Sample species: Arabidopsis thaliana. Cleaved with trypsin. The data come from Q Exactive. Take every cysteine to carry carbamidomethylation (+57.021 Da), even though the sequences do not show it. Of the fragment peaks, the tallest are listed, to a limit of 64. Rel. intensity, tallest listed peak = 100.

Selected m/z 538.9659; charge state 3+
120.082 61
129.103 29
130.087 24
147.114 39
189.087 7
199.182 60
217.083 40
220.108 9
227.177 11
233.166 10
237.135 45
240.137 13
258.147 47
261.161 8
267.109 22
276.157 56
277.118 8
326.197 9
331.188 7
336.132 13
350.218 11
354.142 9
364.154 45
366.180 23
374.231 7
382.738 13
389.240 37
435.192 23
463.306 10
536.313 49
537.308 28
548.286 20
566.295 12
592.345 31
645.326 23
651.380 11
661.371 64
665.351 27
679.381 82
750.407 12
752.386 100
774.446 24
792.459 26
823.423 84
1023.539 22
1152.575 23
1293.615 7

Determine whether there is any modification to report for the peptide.
No reportable modification.

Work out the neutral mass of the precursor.
Using (m/z − 1.00728) × 3, the mass is 1613.876 Da.

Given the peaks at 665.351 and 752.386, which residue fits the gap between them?
The peaks are 87.035 apart, matching serine (S) with residue mass 87.032.

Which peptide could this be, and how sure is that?
LLVHESIASEFIEK
Estimated confidence: 99%

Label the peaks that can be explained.
imm(F) at 120.08, y1-H2O at 129.10, y1-NH3 at 130.09, y1 at 147.11, int ES-CO at 189.09, a2 at 199.18, int ES at 217.08, b2 at 227.18, int FI-CO at 233.17, int VH at 237.14, y2-H2O at 258.15, int FI at 261.16, int HE at 267.11, y2 at 276.16, int EF at 277.12, b6-H2O^2 at 331.19, int HES-H2O at 336.13, int LVH at 350.22, int HES at 354.14, int SEF at 364.15, int VHE at 366.18, y3 at 389.24, int ASEF at 435.19, b4 at 463.31, y4 at 536.31, b5 at 592.35, y11^2 at 645.33, b6-H2O at 661.37, y5 at 665.35, b6 at 679.38, y6 at 752.39, b7-H2O at 774.45, b7 at 792.46, y7 at 823.42, y9 at 1023.54, y10 at 1152.58

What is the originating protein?
Aminoaldehyde dehydrogenase ALDH10A8, chloroplastic (ALDH10A8, Q9S795), residues 300 to 313.